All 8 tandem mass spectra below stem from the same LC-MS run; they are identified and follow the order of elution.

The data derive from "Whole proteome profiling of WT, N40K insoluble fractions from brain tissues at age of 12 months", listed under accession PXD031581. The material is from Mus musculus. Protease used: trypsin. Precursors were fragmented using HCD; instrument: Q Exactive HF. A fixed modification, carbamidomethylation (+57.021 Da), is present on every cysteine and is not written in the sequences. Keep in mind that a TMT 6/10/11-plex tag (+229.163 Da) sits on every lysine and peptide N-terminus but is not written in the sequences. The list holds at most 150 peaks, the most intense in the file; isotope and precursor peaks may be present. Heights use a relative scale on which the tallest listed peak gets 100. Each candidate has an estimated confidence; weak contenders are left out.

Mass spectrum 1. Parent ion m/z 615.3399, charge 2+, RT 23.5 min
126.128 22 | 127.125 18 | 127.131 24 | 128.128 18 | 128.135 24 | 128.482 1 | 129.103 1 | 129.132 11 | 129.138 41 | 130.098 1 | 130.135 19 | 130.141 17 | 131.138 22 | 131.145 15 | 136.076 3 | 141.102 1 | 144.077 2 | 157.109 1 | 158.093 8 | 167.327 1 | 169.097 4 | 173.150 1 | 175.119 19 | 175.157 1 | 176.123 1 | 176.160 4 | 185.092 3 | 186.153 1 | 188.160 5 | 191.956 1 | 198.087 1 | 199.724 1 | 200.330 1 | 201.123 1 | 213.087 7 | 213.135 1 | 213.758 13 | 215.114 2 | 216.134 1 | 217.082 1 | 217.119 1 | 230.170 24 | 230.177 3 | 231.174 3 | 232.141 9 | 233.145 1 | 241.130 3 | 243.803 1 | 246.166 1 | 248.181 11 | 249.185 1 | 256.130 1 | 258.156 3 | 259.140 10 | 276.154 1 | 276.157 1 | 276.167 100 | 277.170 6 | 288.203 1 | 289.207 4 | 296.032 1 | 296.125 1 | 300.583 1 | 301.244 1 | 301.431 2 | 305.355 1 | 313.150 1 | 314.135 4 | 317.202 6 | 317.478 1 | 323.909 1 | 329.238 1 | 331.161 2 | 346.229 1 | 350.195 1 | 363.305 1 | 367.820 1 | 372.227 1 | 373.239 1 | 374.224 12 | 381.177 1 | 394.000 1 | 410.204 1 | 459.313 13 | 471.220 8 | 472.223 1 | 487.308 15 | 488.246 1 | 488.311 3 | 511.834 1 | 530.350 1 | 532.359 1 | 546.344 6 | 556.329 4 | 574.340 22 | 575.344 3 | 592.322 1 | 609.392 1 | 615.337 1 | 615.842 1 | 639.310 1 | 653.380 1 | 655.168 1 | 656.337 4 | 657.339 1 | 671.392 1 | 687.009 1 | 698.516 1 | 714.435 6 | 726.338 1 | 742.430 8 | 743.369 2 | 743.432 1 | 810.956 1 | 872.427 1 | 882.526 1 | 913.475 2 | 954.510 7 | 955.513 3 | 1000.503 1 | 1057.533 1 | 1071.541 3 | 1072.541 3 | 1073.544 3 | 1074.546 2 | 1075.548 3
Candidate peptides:
#1 SGLSPAPDTR [firm, 99%]
Molecular formula: C49[13C]4H89N14[15N]O18 | Monoisotopic mass: 1228.6615 Da | Order not fixed by the main ion series: P7-D8
Fragment annotation: tag reporter = 126.128 | tag reporter = 127.125 | tag reporter = 127.131 | tag reporter = 128.128 | tag reporter = 128.135 | tag reporter = 129.132 | tag reporter = 129.138 | tag reporter = 130.135 | tag reporter = 130.141 | tag reporter = 131.138 | tag reporter = 131.145 | int(PA-CO) = 141.102 | y1-H2O = 157.109 | y1-NH3 = 158.093 | int(PA) = 169.097 | y1 = 175.119 | y1 isotope = 176.123 | int(SP) = 185.092 | int(LS) = 201.123 | int(PD) = 213.087 | int(DT) = 217.082 | whole tag = 230.170 | whole tag isotope = 231.174 | int(SPA) = 256.130 | y2-H2O = 258.156 | y2-NH3 = 259.140 | y2 = 276.167 | y2 isotope = 277.170 | a1 = 289.207 | int(PDT-H2O) = 296.125 | int(PDT) = 314.135 | b1 = 317.202 | a2 = 346.229 | b2 = 374.224 | int(PAPD) = 381.177 | a3 = 459.313 | y4-NH3 = 471.220 | y4-NH3 isotope = 472.223 | b3 = 487.308 | y4 = 488.246 | b3 isotope = 488.311 | a4 = 546.344 | b4-H2O = 556.329 | b4 = 574.340 | b4 isotope = 575.344 | precursor 2+ = 615.337 | precursor 2+ isotope = 615.842 | y6-NH3 = 639.310 | b5-H2O = 653.380 | y6 = 656.337 | y6 isotope = 657.339 | b5 = 671.392 | a6 = 714.435 | y7-NH3 = 726.338 | b6 = 742.430 | y7 = 743.369 | b6 isotope = 743.432 | y9 = 913.475 | b8 = 954.510 | b8 isotope = 955.513

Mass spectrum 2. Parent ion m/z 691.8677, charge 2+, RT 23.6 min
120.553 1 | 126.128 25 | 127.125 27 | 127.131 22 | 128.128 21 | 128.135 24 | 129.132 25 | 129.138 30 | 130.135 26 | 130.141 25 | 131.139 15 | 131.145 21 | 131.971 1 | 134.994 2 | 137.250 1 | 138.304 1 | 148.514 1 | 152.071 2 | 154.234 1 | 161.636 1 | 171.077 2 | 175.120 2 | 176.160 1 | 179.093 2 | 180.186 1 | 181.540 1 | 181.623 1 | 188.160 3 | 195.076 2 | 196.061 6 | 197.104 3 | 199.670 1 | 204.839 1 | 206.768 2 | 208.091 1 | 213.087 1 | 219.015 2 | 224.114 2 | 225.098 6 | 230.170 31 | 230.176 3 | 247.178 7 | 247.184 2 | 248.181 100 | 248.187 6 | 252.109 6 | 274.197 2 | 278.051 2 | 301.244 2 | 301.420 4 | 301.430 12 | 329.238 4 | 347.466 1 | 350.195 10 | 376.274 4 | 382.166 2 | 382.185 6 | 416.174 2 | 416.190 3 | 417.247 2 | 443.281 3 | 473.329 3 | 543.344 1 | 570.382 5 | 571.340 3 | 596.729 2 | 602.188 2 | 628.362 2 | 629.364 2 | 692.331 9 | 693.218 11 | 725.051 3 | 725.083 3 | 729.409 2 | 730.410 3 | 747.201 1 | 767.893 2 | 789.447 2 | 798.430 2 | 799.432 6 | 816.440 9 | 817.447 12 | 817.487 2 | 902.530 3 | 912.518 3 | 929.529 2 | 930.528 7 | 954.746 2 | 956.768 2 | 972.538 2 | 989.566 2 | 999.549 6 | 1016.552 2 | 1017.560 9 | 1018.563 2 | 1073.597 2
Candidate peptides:
#1 VNQGTSLSHNP [good, 90%]
Molecular formula: C55[13C]4H96N17[15N]O20 | Monoisotopic mass: 1381.7153 Da | Order not fixed by the main ion series: H9-P11
Fragment annotation: tag reporter = 126.128 | tag reporter = 127.125 | tag reporter = 127.131 | tag reporter = 128.128 | tag reporter = 128.135 | tag reporter = 129.132 | tag reporter = 129.138 | tag reporter = 130.135 | tag reporter = 130.141 | tag reporter = 131.139 | tag reporter = 131.145 | y2-NH3 = 213.087 | whole tag = 230.170 | a1 = 301.244 | b1 = 329.238 | b2 = 443.281 | a3 = 543.344 | b3 = 571.340 | b4 = 628.362 | b5 = 729.409 | b6-H2O = 798.430 | b6 = 816.440 | b7 = 929.529 | b8 = 1016.552

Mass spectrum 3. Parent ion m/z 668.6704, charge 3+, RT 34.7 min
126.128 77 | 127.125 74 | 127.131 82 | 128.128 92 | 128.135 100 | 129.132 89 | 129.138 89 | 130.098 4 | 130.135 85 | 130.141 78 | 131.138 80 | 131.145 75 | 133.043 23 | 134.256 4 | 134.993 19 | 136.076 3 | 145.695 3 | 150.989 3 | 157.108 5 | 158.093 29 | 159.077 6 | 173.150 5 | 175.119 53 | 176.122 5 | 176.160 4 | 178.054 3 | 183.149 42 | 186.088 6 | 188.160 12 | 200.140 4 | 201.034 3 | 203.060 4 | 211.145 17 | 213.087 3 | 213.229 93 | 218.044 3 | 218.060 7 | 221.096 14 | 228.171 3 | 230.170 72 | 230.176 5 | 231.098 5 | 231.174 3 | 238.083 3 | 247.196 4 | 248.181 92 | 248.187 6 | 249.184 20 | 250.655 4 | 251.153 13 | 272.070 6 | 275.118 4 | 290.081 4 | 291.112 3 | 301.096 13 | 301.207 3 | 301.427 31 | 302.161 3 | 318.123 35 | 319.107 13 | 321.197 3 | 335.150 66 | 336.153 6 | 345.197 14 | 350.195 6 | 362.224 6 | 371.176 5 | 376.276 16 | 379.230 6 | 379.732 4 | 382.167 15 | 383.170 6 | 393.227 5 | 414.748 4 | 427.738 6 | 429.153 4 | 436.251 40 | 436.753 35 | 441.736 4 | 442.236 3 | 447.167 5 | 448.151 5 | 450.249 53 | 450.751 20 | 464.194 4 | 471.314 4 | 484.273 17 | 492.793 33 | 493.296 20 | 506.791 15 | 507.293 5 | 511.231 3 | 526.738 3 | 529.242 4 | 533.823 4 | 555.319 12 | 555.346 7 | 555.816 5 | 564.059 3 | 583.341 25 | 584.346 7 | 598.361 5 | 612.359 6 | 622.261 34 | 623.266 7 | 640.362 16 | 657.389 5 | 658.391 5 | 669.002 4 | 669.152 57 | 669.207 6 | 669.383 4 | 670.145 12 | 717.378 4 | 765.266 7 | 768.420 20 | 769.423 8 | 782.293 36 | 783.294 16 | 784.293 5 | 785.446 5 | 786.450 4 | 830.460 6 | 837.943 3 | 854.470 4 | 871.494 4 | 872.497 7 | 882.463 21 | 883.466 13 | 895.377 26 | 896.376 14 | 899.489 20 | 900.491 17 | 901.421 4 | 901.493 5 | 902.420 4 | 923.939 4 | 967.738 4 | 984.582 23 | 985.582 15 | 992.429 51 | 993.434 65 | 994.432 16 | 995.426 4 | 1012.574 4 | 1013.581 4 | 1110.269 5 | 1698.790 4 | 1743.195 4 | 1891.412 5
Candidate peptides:
#1 DRVGQNLPLCGTECR [firm, 99%]
Molecular formula: C78[13C]4H139N26[15N]O27S2 | Monoisotopic mass: 2002.9880 Da | Order not fixed by the main ion series: V3-G4, G11-T12
Fragment annotation: tag reporter = 126.128 | tag reporter = 127.125 | tag reporter = 127.131 | tag reporter = 128.128 | tag reporter = 128.135 | tag reporter = 129.132 | tag reporter = 129.138 | tag reporter = 130.135 | tag reporter = 130.141 | tag reporter = 131.138 | tag reporter = 131.145 | imm. C(cam) = 133.043 | y1-H2O = 157.108 | y1-NH3 = 158.093 | int(GT) = 159.077 | y1 = 175.119 | y1 isotope = 176.122 | int(LP-CO) = 183.149 | int(GQ) = 186.088 | int(LP) = 211.145 | int(TE-H2O) = 213.087 | int(CG) = 218.060 | whole tag = 230.170 | int(TE) = 231.098 | whole tag isotope = 231.174 | b2 2+ = 251.153 | int(EC-H2O) = 272.070 | int(EC) = 290.081 | int(CGT-H2O) = 301.096 | y2-NH3 = 318.123 | int(CGT) = 319.107 | y2 = 335.150 | y2 isotope = 336.153 | b1 = 345.197 | int(PLC) = 371.176 | b5 2+ = 393.227 | b6-NH3 2+ = 441.736 | b6-NH3 2+ isotope = 442.236 | y3-NH3 = 447.167 | int(CGTE) = 448.151 | b6 2+ = 450.249 | b6 2+ isotope = 450.751 | y3 = 464.194 | b2-NH3 = 484.273 | b7 2+ = 506.791 | b7 2+ isotope = 507.293 | int(PLCGT) = 529.242 | b8 2+ = 555.319 | b8 2+ isotope = 555.816 | b3-NH3 = 583.341 | b3-NH3 isotope = 584.346 | y5 = 622.261 | y5 isotope = 623.266 | b4-NH3 = 640.362 | b4 = 657.389 | y6-NH3 = 765.266 | b5-NH3 = 768.420 | b5-NH3 isotope = 769.423 | y6 = 782.293 | y6 isotope = 783.294 | y6 2nd isotope = 784.293 | b5 = 785.446 | b5 isotope = 786.450 | a6 = 871.494 | b6-NH3 = 882.463 | b6-NH3 isotope = 883.466 | y7 = 895.377 | y7 isotope = 896.376 | b6 = 899.489 | b6 isotope = 900.491 | b6 2nd isotope = 901.493 | a7 = 984.582 | a7 isotope = 985.582 | y8 = 992.429 | b7 = 1012.574 | b7 isotope = 1013.581

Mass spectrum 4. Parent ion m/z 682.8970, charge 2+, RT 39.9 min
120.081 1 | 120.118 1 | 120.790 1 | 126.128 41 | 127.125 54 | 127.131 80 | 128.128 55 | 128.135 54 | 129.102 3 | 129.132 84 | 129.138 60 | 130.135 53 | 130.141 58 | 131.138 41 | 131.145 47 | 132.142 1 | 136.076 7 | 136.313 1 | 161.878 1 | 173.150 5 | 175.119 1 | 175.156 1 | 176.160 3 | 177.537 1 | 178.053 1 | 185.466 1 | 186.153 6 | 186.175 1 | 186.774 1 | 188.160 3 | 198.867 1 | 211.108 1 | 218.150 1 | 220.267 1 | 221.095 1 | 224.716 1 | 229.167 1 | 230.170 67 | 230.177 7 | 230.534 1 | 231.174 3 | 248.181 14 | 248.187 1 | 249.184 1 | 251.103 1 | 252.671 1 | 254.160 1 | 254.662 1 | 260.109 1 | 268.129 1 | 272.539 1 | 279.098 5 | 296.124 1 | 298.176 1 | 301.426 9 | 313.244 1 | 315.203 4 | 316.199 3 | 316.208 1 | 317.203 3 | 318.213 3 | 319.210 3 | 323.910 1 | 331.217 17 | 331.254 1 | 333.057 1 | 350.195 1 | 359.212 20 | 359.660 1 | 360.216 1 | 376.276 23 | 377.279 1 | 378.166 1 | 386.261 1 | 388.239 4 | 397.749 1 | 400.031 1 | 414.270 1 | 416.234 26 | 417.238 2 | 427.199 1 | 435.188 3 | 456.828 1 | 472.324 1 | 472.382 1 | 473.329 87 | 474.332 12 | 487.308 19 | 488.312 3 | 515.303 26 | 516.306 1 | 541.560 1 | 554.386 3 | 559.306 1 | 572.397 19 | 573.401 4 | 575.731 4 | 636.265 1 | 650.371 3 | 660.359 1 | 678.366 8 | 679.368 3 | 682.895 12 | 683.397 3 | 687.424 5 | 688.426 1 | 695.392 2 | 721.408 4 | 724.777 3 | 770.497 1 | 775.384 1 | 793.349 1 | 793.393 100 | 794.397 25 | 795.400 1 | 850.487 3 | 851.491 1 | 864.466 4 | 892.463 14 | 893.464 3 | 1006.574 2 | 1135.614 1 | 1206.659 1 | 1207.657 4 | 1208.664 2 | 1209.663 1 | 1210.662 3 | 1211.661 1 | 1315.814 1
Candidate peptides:
#1 EGVYDVPK [firm, 99%]
Molecular formula: C57[13C]8H103N11[15N]2O18 | Monoisotopic mass: 1363.7753 Da | Order not fixed by the main ion series: none
Fragment annotation: tag reporter = 126.128 | tag reporter = 127.125 | tag reporter = 127.131 | tag reporter = 128.128 | tag reporter = 128.135 | tag reporter = 129.132 | tag reporter = 129.138 | tag reporter = 130.135 | tag reporter = 130.141 | tag reporter = 131.138 | tag reporter = 131.145 | tag reporter isotope = 132.142 | imm. Y = 136.076 | whole tag = 230.170 | whole tag isotope = 231.174 | int(YD-CO) = 251.103 | int(YD) = 279.098 | a1 = 331.217 | b1 = 359.212 | b1 isotope = 360.216 | y1 = 376.276 | y1 isotope = 377.279 | int(VYD) = 378.166 | a2 = 388.239 | b2 = 416.234 | b2 isotope = 417.238 | int(GVYD) = 435.188 | y2 = 473.329 | y2 isotope = 474.332 | a3 = 487.308 | a3 isotope = 488.312 | b3 = 515.303 | b3 isotope = 516.306 | y3-H2O = 554.386 | y3 = 572.397 | y3 isotope = 573.401 | a4 = 650.371 | b4-H2O = 660.359 | b4 = 678.366 | b4 isotope = 679.368 | precursor 2+ = 682.895 | precursor 2+ isotope = 683.397 | y4 = 687.424 | y4 isotope = 688.426 | b5-H2O = 775.384 | b5 = 793.393 | b5 isotope = 794.397 | b5 2nd isotope = 795.400 | y5 = 850.487 | y5 isotope = 851.491 | a6 = 864.466 | b6 = 892.463 | b6 isotope = 893.464 | y7 = 1006.574

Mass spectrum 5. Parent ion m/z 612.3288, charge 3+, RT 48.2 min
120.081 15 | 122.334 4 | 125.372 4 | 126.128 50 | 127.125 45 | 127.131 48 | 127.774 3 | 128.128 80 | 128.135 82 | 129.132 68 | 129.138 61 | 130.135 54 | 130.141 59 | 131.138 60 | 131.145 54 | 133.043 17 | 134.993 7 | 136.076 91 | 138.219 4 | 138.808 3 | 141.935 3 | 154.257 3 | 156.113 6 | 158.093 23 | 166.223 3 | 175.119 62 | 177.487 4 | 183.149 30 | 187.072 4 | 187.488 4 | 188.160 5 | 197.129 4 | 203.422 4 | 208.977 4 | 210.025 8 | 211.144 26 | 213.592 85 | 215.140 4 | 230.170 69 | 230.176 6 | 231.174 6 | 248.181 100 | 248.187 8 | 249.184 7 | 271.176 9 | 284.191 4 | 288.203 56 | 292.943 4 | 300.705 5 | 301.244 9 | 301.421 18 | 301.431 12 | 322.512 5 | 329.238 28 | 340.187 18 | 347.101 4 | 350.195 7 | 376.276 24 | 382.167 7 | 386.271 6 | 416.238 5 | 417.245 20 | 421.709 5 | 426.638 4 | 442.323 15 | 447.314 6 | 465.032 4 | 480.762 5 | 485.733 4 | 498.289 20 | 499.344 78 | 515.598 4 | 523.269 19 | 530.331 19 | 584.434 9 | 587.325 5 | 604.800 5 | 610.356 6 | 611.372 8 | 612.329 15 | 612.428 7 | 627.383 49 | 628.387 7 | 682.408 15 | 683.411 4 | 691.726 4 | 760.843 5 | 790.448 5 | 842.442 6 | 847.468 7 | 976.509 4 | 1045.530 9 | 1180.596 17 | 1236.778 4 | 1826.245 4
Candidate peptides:
#1 RELACEGYPIELR [firm, 99%]
Molecular formula: C77[13C]4H132N21[15N]O24S | Monoisotopic mass: 1833.9610 Da | Order not fixed by the main ion series: E2-C5
Fragment annotation: tag reporter = 126.128 | tag reporter = 127.125 | tag reporter = 127.131 | tag reporter = 128.128 | tag reporter = 128.135 | tag reporter = 129.132 | tag reporter = 129.138 | tag reporter = 130.135 | tag reporter = 130.141 | tag reporter = 131.138 | tag reporter = 131.145 | imm. C(cam) = 133.043 | imm. Y = 136.076 | y1-NH3 = 158.093 | y1 = 175.119 | whole tag = 230.170 | whole tag isotope = 231.174 | y2-NH3 = 271.176 | y2 = 288.203 | int(PIE) = 340.187 | int(CEG) = 347.101 | b1 = 386.271 | y3 = 417.245 | b2-NH3 = 498.289 | b7 2+ = 523.269 | y4 = 530.331 | b8 2+ = 604.800 | y5-NH3 = 610.356 | precursor 3+ = 612.329 | y5 = 627.383 | y5 isotope = 628.387 | b4-NH3 = 682.408 | b4-NH3 isotope = 683.411 | y6 = 790.448 | b5-NH3 = 842.442 | y7 = 847.468 | y8 = 976.509 | b7 = 1045.530

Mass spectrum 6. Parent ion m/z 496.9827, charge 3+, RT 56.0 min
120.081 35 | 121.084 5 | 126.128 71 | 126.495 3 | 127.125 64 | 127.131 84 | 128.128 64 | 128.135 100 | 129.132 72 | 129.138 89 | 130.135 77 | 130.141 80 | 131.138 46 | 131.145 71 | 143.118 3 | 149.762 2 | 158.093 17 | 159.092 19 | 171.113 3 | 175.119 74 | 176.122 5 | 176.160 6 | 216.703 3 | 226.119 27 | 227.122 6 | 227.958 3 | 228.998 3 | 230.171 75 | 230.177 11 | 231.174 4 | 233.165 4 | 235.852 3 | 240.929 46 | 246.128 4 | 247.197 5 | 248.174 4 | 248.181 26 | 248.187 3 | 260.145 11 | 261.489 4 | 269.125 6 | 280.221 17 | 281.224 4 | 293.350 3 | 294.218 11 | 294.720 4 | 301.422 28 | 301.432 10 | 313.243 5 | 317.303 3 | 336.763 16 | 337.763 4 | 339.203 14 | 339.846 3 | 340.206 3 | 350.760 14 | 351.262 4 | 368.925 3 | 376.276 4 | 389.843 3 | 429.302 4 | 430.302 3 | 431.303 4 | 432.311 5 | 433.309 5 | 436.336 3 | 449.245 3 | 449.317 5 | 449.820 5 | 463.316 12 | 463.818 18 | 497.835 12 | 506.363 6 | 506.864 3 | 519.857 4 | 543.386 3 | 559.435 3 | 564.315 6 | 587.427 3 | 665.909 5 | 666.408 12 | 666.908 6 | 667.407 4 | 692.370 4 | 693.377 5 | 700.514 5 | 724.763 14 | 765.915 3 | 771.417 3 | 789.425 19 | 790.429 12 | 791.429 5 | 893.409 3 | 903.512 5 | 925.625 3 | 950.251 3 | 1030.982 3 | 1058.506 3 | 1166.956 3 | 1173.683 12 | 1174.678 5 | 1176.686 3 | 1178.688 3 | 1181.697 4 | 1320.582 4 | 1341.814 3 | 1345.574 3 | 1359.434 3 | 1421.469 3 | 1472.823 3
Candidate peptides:
#1 KLPQLFER [firm, 99%]
Molecular formula: C64[13C]8H119N15[15N]2O16 | Monoisotopic mass: 1487.9230 Da | Order not fixed by the main ion series: F6-E7
Fragment annotation: imm. F = 120.081 | imm. F isotope = 121.084 | tag reporter = 126.128 | tag reporter = 127.125 | tag reporter = 127.131 | tag reporter = 128.128 | tag reporter = 128.135 | tag reporter = 129.132 | tag reporter = 129.138 | tag reporter = 130.135 | tag reporter = 130.141 | tag reporter = 131.138 | tag reporter = 131.145 | y1-NH3 = 158.093 | y1 = 175.119 | y1 isotope = 176.122 | y3 2+ = 226.119 | whole tag = 230.171 | whole tag isotope = 231.174 | b1 2+ = 294.218 | b1 2+ isotope = 294.720 | int(LPQ) = 339.203 | int(LPQ) isotope = 340.206 | b2 2+ = 350.760 | b2 2+ isotope = 351.262 | b4 2+ = 463.316 | b5 2+ = 519.857 | a1 = 559.435 | y4 = 564.315 | b1 = 587.427 | y5 = 692.370 | b2 = 700.514 | y6-H2O = 771.417 | y6 = 789.425 | y6 isotope = 790.429 | y6 2nd isotope = 791.429 | b4 = 925.625

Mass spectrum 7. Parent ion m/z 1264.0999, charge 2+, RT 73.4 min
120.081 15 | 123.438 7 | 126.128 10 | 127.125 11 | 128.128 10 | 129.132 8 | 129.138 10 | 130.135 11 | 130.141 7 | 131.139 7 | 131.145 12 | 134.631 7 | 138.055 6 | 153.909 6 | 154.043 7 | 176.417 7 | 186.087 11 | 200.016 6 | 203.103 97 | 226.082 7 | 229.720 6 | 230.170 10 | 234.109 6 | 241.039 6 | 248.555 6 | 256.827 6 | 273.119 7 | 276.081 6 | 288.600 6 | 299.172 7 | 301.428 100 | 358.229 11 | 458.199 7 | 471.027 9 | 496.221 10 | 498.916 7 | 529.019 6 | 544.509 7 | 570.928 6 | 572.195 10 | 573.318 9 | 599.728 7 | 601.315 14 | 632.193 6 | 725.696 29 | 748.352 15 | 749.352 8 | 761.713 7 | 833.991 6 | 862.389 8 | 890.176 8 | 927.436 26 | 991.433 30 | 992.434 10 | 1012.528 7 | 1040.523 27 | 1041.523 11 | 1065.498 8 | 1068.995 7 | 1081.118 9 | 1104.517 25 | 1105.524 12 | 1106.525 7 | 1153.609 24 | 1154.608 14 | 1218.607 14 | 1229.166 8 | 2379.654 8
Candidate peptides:
#1 QNEM[Oxidation]NELISDSGQNAITSFPS [good, 90%]
Molecular formula: C102[13C]4H168N27[15N]O41S | Monoisotopic mass: 2526.1747 Da | Order not fixed by the main ion series: N2-E3, I8-F19, P20-S21
Fragment annotation: imm. F = 120.081 | tag reporter = 126.128 | tag reporter = 127.125 | tag reporter = 128.128 | tag reporter = 129.132 | tag reporter = 129.138 | tag reporter = 130.135 | tag reporter = 130.141 | tag reporter = 131.139 | tag reporter = 131.145 | y2 = 203.103 | whole tag = 230.170 | int(SGQ) = 273.119 | int(NAI) = 299.172 | b1 = 358.229 | a3 = 573.318 | b3 = 601.315 | b4 = 748.352 | b4 isotope = 749.352 | b5 = 862.389 | b6-CH4SO = 927.436 | b6 = 991.433 | b6 isotope = 992.434 | b7-CH4SO = 1040.523 | b7-CH4SO isotope = 1041.523 | b7 = 1104.517 | b7 isotope = 1105.524 | b7 2nd isotope = 1106.525 | b8-CH4SO = 1153.609 | b8-CH4SO isotope = 1154.608

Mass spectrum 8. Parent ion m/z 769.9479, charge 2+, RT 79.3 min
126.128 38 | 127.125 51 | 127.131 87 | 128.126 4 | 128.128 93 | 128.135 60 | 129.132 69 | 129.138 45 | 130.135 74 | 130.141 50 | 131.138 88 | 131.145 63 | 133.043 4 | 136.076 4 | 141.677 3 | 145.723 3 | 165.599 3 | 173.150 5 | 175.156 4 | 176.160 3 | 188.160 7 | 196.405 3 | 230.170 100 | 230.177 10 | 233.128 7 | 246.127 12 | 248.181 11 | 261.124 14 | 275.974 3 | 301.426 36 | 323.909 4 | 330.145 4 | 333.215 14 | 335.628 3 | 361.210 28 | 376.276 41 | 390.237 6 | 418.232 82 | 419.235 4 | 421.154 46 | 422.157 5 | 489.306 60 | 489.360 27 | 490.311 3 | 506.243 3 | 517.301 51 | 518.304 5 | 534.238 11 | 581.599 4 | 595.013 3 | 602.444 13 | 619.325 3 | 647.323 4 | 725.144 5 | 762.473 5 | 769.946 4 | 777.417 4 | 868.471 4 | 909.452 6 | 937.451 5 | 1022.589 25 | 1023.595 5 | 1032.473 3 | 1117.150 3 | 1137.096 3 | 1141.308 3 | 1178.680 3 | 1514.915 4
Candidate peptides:
#1 MGVPYCIIK [firm, 99%]
Molecular formula: C65[13C]8H121N13[15N]2O16S2 | Monoisotopic mass: 1537.8766 Da | Order not fixed by the main ion series: P4-Y5
Fragment annotation: tag reporter = 126.128 | tag reporter = 127.125 | tag reporter = 127.131 | tag reporter = 128.126 | tag reporter = 128.128 | tag reporter = 128.135 | tag reporter = 129.132 | tag reporter = 129.138 | tag reporter = 130.135 | tag reporter = 130.141 | tag reporter = 131.138 | tag reporter = 131.145 | imm. C(cam) = 133.043 | imm. Y = 136.076 | whole tag = 230.170 | int(PY-CO) = 233.128 | int(PY) = 261.124 | a1 = 333.215 | b1 = 361.210 | y1 = 376.276 | a2 = 390.237 | b2 = 418.232 | b2 isotope = 419.235 | int(PYC) = 421.154 | int(PYC) isotope = 422.157 | a3 = 489.306 | y2 = 489.360 | a3 isotope = 490.311 | b3 = 517.301 | b3 isotope = 518.304 | int(PYCI) = 534.238 | y3 = 602.444 | int(PYCII) = 647.323 | y4 = 762.473 | precursor 2+ = 769.946 | b5 = 777.417 | a6 = 909.452 | b6 = 937.451 | y6 = 1022.589 | y6 isotope = 1023.595 | y8 = 1178.680